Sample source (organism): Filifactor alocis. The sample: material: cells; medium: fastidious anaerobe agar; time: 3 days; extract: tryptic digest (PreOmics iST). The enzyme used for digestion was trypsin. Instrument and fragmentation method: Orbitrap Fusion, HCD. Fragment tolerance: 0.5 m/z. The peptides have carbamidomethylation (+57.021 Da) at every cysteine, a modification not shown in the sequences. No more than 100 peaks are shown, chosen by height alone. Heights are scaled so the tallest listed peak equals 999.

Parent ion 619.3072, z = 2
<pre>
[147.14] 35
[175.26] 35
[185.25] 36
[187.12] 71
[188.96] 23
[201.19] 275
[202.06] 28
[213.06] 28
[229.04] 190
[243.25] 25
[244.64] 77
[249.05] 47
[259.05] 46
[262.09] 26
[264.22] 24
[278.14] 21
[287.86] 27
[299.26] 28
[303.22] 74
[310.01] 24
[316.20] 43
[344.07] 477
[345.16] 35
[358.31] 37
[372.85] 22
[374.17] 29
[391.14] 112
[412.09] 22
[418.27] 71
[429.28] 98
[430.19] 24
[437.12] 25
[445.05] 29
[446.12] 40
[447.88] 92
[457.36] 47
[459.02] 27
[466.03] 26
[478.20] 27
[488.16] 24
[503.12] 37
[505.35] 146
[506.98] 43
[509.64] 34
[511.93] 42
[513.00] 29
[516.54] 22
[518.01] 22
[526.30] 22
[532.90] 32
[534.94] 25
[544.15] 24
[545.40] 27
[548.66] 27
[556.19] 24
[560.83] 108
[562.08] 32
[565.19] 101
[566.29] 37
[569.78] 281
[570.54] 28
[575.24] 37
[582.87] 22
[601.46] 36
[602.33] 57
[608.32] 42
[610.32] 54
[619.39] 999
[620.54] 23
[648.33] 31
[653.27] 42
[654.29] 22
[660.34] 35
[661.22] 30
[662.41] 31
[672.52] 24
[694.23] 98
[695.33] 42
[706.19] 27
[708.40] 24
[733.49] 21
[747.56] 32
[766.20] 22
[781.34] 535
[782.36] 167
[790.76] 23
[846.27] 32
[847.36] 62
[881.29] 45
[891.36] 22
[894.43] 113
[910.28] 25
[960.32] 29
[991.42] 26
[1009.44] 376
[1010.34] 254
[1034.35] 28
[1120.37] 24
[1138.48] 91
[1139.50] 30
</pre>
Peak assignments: 147.14 is y(1), 201.19 is a(2), 229.04 is b(2), 303.22 is y(2), 316.20 is a(3), 344.07 is b(3), 391.14 is y(6) 2+, 418.27 is y(3), 429.28 is a(4), 447.88 is y(7) 2+, 457.36 is b(4), 505.35 is y(8) 2+, 526.30 is b(5)-H2O, 544.15 is b(5), 560.83 is y(9)-H2O 2+, 565.19 is y(4), 566.29 is y(4) isotope, 569.78 is y(9) 2+, 610.32 is precursor-H2O 2+, 694.23 is y(5), 695.33 is y(5) isotope, 781.34 is y(6), 782.36 is y(6) isotope, 894.43 is y(7), 991.42 is y(8)-H2O, 1009.44 is y(8), 1010.34 is y(8) isotope, 1138.48 is y(9), 1139.50 is y(9) isotope
Call: VEDISEFDRK - very high
PTMs: none
Chemical formula: C53H84N14O20
Theoretical neutral mass: 1236.5986 Da
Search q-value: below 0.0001
Residues whose order the peaks leave open: none